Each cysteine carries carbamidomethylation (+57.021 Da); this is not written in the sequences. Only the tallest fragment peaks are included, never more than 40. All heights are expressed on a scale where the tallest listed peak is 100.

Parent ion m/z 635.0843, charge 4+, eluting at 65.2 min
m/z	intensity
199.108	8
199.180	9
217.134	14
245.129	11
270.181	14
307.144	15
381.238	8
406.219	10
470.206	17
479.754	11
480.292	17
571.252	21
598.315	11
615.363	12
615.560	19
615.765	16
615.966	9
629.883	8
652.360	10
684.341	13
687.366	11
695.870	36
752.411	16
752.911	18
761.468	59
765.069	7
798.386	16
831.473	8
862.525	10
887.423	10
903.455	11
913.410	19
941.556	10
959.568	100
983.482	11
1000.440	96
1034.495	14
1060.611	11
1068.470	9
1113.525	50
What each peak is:
mz,ion
199.108,int(TP)
217.134,a(2)
245.129,b(2)
381.238,y(6)²⁺
480.292,y(8)²⁺
598.315,y(21)⁴⁺
615.363,int(PTRFL)
652.360,y(11)²⁺
687.366,y(12)-NH3²⁺
695.870,y(12)²⁺
752.411,y(13)²⁺
752.911,y(13)²⁺ 13C
761.468,y(6)
765.069,y(20)³⁺
862.525,y(7)
903.455,b(8)
941.556,y(8)-H2O
959.568,y(8)
1034.495,b(9)
1060.611,y(9)
Call: FPSIKTDNMLSDQTPTPTRFLK (fairly high, 90%)
Precursor error: +3.4 ppm; Explained intensity: 51%; Precursor neutral mass: 2536.308 Da

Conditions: The sample material stems from Homo sapiens. Experimental condition: strain: U2OS; treatment: untreated; time: 0 h; extract: His10-SUMO-2 conjugate purification (denaturing). Digest: trypsin. Fragmentation by HCD.